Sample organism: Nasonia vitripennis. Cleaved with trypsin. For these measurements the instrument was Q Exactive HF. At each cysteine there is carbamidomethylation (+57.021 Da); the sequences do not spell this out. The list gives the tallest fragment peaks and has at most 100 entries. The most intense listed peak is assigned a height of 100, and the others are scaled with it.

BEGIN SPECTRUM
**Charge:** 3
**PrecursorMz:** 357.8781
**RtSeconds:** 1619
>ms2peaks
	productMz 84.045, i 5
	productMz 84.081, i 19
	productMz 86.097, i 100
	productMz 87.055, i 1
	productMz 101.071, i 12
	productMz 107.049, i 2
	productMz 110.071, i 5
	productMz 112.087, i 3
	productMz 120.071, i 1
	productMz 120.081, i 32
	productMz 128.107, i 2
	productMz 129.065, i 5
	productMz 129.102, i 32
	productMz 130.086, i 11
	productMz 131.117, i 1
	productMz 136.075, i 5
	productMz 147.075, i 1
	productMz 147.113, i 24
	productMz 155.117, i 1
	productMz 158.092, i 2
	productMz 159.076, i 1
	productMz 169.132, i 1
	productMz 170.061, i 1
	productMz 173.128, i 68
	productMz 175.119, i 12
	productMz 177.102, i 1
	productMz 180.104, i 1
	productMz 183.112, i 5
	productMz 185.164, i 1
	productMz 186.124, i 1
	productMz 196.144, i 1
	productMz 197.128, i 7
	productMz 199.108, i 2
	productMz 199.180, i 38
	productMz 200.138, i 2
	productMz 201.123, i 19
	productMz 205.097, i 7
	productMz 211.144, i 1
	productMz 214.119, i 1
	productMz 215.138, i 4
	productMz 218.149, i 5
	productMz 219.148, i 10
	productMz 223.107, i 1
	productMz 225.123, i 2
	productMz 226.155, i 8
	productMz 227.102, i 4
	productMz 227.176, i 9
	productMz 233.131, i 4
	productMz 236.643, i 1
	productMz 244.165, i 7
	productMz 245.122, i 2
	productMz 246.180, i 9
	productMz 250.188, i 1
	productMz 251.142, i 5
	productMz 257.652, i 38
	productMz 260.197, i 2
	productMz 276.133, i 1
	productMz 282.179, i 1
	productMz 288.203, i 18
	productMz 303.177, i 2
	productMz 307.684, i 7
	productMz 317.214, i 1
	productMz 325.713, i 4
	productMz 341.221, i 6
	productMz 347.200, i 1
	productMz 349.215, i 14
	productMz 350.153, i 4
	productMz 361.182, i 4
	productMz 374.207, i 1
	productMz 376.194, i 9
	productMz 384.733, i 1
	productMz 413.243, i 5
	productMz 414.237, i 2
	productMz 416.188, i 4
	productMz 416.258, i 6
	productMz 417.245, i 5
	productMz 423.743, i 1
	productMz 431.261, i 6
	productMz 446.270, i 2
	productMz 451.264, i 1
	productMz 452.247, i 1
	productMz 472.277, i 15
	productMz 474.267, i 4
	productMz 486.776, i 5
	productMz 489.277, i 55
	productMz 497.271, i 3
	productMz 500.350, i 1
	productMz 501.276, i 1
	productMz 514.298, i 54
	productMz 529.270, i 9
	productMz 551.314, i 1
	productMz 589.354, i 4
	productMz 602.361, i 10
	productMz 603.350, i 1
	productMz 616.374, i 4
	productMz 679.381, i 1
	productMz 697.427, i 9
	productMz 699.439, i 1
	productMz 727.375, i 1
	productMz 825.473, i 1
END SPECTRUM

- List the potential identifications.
  VFGAPKPEVK 99%

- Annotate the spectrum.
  [(129.102, "y1-H2O+"), (120.081, "immonium F"), (147.113, "y1+"), (84.081, "immonium K-NH3"), (472.277, "y4+"), (349.215, "y6++"), (130.086, "y1-NH3+"), (219.148, "a2+"), (246.180, "y2+"), (697.427, "y6+"), (413.243, "y8++"), (84.045, "immonium E-H2O"), (486.776, "y9++"), (679.381, "b7-H2O+"), (384.733, "y7++"), (825.473, "y8+"), (236.643, "y4++")]

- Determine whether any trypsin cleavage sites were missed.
  It has none.

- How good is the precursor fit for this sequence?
  That is an error of 0.0 ppm, since the calculated m/z is 357.8781.

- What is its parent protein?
  Neuroglian (A0A7M7TAD1), residues 449 to 458 (not unique: other genes encoding it, 2).